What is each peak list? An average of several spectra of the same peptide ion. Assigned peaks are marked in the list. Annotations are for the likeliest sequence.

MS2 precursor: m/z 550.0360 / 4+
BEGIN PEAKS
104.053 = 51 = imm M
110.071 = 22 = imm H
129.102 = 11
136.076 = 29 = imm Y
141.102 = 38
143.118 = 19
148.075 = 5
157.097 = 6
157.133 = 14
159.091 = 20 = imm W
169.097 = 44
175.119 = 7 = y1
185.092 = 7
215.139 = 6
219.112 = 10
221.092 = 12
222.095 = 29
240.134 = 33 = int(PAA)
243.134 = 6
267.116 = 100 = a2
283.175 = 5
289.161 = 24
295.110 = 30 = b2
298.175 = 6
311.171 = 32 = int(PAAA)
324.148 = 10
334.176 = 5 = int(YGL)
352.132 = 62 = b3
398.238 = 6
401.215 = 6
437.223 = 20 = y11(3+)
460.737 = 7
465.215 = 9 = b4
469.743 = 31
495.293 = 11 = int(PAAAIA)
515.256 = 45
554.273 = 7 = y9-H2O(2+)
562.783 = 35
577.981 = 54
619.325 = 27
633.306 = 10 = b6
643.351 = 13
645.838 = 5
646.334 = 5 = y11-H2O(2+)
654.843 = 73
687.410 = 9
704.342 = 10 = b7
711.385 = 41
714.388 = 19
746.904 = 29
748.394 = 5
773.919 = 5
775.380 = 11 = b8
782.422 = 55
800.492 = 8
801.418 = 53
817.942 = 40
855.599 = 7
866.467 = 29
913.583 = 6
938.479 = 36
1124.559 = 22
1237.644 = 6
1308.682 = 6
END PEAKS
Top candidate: MYGLPAAAIAIWHSAKPEN[Deamidated]R
Probability: 90%
PTMs: deamidation on N19
Molecular formula: C100H153N27O27S
Share of listed intensity explained: 34%
Cleavages seen: 8 of 19
Protein match: PTS system glucose-specific EIICB component (ptsG, P69786)
Organism: Escherichia coli

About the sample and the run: The sample was taken from Escherichia coli. The method of fragmentation was HCD.